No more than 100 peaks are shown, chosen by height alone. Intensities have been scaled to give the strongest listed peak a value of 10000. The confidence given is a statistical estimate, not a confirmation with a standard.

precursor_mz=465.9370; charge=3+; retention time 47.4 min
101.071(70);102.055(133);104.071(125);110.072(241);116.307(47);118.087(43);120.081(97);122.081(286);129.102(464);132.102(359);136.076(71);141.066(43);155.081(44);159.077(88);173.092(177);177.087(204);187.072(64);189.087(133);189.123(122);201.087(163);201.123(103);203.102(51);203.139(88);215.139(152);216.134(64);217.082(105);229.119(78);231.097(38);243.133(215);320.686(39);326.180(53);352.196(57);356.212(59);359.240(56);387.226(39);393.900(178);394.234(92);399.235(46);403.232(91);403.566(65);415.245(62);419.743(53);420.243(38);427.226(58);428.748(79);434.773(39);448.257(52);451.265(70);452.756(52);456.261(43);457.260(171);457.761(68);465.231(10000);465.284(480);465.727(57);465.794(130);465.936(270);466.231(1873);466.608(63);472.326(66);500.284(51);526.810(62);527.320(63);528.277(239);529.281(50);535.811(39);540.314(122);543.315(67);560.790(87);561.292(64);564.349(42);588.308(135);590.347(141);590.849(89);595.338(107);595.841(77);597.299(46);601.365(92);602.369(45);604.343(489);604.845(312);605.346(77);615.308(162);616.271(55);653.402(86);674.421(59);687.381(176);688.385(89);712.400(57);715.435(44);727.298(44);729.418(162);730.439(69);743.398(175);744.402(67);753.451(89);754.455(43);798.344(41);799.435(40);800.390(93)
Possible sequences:
1. RELESKILTHVA | 0.99
Modifications: none
Molecular formula: C61H106N18O19
Calculated mass: 1394.7882 Da
Precursor error: +0.7 ppm
Bond coverage: 8 of 11
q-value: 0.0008
Source protein: SUN domain-containing protein 2 (SUN2, Q9UH99)
Precursor neutral mass: 1394.789 Da
Order not shown by the fragments: R1-L3, V11-A12
Peak identities:
m/z 604.343: b(10)(2+)
m/z 465.284: internal ILTH
m/z 604.845: b(10)(2+) iso1
m/z 465.936: parent(3+)
m/z 110.072: imm. H
m/z 528.277: b(4)
m/z 743.398: b(6)
m/z 615.308: b(5)
m/z 102.055: imm. E
m/z 189.123: y(2)
m/z 540.314: y(5)
m/z 595.338: b(10)-H2O(2+)
m/z 653.402: y(6)
m/z 428.748: b(7)(2+)
m/z 605.346: b(10)(2+) iso2
m/z 595.841: b(10)-H2O(2+) iso1
m/z 451.265: internal LTHV
m/z 744.402: b(6) iso1
m/z 526.810: b(9)-H2O(2+)
m/z 427.226: y(4)
m/z 352.196: internal LTH
m/z 326.180: y(3)
m/z 419.743: b(7)-H2O(2+)
m/z 500.284: a(4)
m/z 529.281: b(4) iso1
m/z 399.235: b(3)
m/z 597.299: b(5)-H2O
m/z 535.811: b(9)(2+)
m/z 420.243: b(7)-H2O(2+) iso1

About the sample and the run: organism=Homo sapiens. The sample: strain: HMy2.C1R transfected with HLA-B*40:02; material: B lymphoblastoid cells; extract: HLA class I-bound peptides (W6/32 immunoaffinity, acid elution). Data were acquired on peptides that had not been treated with a protease. The fragmentation method was HCD, and the measurements were made on Q Exactive.